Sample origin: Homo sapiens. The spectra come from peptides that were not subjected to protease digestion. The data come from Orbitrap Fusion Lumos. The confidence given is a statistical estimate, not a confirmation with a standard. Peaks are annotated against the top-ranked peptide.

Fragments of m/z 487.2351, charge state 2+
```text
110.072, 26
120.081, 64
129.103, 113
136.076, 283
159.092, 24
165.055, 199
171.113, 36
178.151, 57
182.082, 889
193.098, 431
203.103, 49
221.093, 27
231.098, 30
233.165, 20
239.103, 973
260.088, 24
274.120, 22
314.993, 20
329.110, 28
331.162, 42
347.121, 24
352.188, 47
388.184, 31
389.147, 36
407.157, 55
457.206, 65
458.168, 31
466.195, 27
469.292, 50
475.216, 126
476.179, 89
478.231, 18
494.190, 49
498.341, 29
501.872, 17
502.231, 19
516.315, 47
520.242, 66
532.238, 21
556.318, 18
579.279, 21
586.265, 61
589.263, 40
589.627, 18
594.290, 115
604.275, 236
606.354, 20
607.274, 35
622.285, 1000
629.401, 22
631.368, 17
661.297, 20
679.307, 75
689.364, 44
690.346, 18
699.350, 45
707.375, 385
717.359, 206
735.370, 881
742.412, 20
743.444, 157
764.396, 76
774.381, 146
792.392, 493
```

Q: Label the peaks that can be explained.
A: y1 +Y = 182.082, y2 +G = 239.103, y3 +I = 352.188, b3 +KSD = 331.162, b4 +G = 388.184, b5 +S = 475.216, b6 +F = 622.285, b7 +I = 735.370, b8 +G = 792.392, y2-H2O = 221.093, b5-H2O = 457.206, b6-H2O = 604.275, b7-H2O = 717.359, b8-H2O = 774.381, a6 = 594.290, a7 = 707.375, a8 = 764.396, prec-H2O^2 = 478.231, int. IG = 171.113, int. SDG = 260.088, int. SDGS = 347.121, int. DGSF = 407.157, F immonium = 120.081, Y immonium = 136.076

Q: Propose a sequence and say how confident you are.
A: KSDGSFIGY [0.99]

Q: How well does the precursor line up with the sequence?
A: Theoretical m/z = 487.2349, thus error = +0.4 ppm.